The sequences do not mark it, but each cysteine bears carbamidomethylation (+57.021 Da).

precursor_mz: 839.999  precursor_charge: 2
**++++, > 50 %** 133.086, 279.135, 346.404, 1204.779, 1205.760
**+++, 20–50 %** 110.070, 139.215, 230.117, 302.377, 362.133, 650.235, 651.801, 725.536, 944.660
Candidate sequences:
1. M(+15.99)VDIPLAVPVILAGVR, 60%
Measured neutral mass: 1677.983 Da
Annotated peaks: 1204.779 (y12) | 362.133 (b3)

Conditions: Digest: trypsin. Spectra from Orbitrap Fusion. Multiply charged fragments may be listed at their singly charged m/z, since the data were charge-deconvoluted.